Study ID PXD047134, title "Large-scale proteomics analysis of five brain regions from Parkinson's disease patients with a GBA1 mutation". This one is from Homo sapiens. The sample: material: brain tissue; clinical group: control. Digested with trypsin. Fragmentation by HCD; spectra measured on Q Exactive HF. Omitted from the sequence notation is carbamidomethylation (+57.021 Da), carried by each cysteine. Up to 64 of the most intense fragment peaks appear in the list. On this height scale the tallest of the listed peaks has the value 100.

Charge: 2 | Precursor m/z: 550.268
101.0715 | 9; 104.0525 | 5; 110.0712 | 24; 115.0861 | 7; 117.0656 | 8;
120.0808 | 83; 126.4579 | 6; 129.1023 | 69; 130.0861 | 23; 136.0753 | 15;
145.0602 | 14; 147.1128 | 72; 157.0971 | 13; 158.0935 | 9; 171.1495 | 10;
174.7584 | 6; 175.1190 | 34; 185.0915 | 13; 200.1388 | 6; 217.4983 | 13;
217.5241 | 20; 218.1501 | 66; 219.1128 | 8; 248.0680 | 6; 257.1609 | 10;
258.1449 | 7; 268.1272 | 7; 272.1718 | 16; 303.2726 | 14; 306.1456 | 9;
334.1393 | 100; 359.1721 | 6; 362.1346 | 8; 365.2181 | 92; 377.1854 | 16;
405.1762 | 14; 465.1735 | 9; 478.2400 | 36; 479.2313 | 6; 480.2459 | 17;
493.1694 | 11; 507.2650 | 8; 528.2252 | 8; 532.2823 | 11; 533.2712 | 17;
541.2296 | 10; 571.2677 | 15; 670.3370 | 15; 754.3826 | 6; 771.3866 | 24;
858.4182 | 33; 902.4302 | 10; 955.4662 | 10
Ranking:
* GSPSTVSSSYK	99%
Modified residues: none | Formula: C46H74N12O19 | Calculated mass: 1098.5193 Da | Explained intensity: 32% | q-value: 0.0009 | Protein's organism: Homo sapiens | Precursor neutral mass: 1098.521 Da | Residues the ladder does not order: G1-S2, S7-Y10
Peak labels: {"a2+": 117.0656, "y1-H2O+": 129.1023, "y1-NH3+": 130.0861, "immonium Y": 136.0753, "b2+": 145.0602, "y1+": 147.1128, "y7-H2O++": 377.1854, "y9++": 478.2400, "y5+": 571.2677, "y6+": 670.3370, "y7+": 771.3866, "y8+": 858.4182, "y9+": 955.4662}